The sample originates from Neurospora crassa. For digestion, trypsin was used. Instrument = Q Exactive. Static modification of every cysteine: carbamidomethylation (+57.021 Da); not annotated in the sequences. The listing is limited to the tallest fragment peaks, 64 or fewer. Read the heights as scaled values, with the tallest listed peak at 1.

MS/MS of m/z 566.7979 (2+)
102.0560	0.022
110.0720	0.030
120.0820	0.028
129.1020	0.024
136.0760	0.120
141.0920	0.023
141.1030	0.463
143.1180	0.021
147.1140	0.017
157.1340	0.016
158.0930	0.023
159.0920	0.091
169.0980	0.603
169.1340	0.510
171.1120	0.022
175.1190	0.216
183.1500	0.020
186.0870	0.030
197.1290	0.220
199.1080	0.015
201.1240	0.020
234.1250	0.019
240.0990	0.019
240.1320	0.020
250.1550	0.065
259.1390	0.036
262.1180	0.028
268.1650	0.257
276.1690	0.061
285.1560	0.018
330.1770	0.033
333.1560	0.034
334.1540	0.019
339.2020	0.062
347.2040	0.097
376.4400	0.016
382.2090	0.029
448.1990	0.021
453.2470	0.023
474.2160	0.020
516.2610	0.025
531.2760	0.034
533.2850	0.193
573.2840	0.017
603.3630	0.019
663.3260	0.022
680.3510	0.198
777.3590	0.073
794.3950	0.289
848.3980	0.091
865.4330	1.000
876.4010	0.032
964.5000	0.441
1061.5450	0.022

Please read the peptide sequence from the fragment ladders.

Precursor at m/z 566.7979 and 2+, hence neutral mass 1131.581 Da.

y ions read from the C-terminal end; the starting point is water plus a proton (19.018):
y1 175.1190: +156.1012 = R
y2 276.1690: +101.0500 = T
y3 347.2040: +71.0350 = A
y4 533.2850: +186.0810 = W
y5 680.3510: +147.0660 = F
y6 794.3950: +114.0440 = N
y7 865.4330: +71.0380 = A
y8 964.5000: +99.0670 = V
y9 1061.5450: +97.0450 = P
Last y ion to whole peptide (MH+): 71.04 = A

b ladder from the N-terminus, baseline proton = 1.007:
b2 169.0980: +168.0907 = tentatively A + P, order unknown
b3 268.1650: +99.0670 = V
b4 339.2020: +71.0370 = A
b5 453.2470: +114.0450 = N

The peptide assignment is APVANFWATR, for which the calculated mass is 1131.583 Da.

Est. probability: 99%
Assignments: 120.0820 Imm-F | 141.1030 a2 | 143.1180 VA-CO internal | 158.0930 y1-NH3 | 159.0920 Imm-W | 169.0980 b2 | 169.1340 PV-CO internal | 171.1120 VA internal | 175.1190 y1 | 186.0870 AN internal | 197.1290 PV internal | 234.1250 NF-CO internal | 250.1550 b3-H2O | 259.1390 y2-NH3 | 262.1180 NF internal | 268.1650 b3 | 276.1690 y2 | 285.1560 VAN internal | 330.1770 y3-NH3 | 333.1560 ANF internal | 334.1540 FW internal | 339.2020 b4 | 347.2040 y3 | 382.2090 PVAN internal | 448.1990 NFW internal | 453.2470 b5 | 516.2610 y4-NH3 | 531.2760 y9²⁺ | 533.2850 y4 | 663.3260 y5-NH3 | 680.3510 y5 | 777.3590 y6-NH3 | 794.3950 y6 | 848.3980 y7-NH3 | 865.4330 y7 | 964.5000 y8 | 1061.5450 y9